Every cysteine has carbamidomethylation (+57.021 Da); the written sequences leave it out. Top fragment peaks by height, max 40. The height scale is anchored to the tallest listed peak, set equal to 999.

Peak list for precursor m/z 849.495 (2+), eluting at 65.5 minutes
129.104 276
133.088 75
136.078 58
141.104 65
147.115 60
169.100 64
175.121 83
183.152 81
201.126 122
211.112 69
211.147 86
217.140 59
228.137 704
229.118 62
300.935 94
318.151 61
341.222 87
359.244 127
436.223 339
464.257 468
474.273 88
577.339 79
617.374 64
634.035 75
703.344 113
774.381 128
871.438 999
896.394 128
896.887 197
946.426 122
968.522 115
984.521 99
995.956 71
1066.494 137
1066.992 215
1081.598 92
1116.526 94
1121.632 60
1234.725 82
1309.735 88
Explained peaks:
| m/z | ion |
|---|---|
| 147.115 | y1 +K |
| 464.257 | y4 +PGY |
| 577.339 | y5 +L |
| 968.522 | y8 +EYV |
| 1081.598 | y9 +L |
| 617.374 | b5 |
| 1121.632 | b9 |
| 1234.725 | b10 +L |
| 129.104 | y1-H2O |
| 136.078 | immonium Y |
Likeliest peptide: KFIDLLEYVLPGYK
Posterior probability: 0.90
PTMs: none
Theoretical neutral mass: 1696.9440 Da
Intensity explained: 22%
Bond coverage: 5 of 13
From protein: RNase adapter RapZ (rapZ, A0AAW9JZ18)
Position in protein: 227-240
Taxon: Carnobacterium maltaromaticum
Precursor neutral mass: 1696.975 Da

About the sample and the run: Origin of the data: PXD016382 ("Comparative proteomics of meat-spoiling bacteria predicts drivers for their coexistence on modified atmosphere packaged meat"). Conditions of this sample: material: bacterial cells; medium: meat simulation medium; time: exponential growth phase. Enzyme used for proteolysis: trypsin. Run on Q Exactive HF-X, fragmented with HCD.